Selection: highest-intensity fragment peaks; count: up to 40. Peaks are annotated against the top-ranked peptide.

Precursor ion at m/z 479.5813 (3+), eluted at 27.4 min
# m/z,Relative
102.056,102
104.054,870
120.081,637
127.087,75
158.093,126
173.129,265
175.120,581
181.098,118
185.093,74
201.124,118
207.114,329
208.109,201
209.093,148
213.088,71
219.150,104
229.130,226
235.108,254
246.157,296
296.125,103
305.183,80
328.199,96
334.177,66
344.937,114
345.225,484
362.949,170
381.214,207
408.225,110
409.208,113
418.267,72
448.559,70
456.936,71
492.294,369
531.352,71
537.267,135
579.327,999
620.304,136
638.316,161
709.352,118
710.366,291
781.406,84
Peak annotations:
| m/z | ion |
|---|---|
| 175.120 | y1 +R |
| 246.157 | y2 +A |
| 345.225 | y3 +V |
| 492.294 | y4 +F |
| 579.327 | y5 +S |
| 710.366 | y6 +M |
| 781.406 | y7 +A |
| 158.093 | y1-17 |
| 229.130 | y2-17 |
| 328.199 | y3-17 |
| 208.109 | b2-18 |
| 209.093 | b2-17 |
| 296.125 | b3-17 |
| 408.225 | b4-18 |
| 409.208 | b4-17 |
| 537.267 | b5-18 |
| 638.316 | b6-18 |
| 709.352 | b7-18 |
| 173.129 | int. SL-28 |
| 185.093 | int. PS |
| 201.124 | int. SL |
| 207.114 | int. SF-28 |
| 235.108 | int. SF |
| 334.177 | int. SFV |
| 102.056 | Imm-E |
| 104.054 | Imm-M |
| 120.081 | Imm-F |
Peptide call: QPSLETAMSFVAR
Assignment confidence: high
Other candidates: none
Formula: C62H101N17O20S | Monoisotopic mass: 1435.7129 Da | Precursor error: +6.3 ppm | Bonds covered: 7 of 12 | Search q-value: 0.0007 | From protein: Collagen alpha-3(VI) chain (COL6A3, A0A5F5PTP6) | Residues: 2590-2602 | Species: Equus caballus | Order taken from the database: Q1-T6

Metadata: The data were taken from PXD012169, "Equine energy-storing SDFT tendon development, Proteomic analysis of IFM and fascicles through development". Sample organism: Equus caballus. Recorded for this sample: material: superficial digital flexor tendon interfascicular matrix. The protease used was trypsin. For these measurements the instrument was Q Exactive.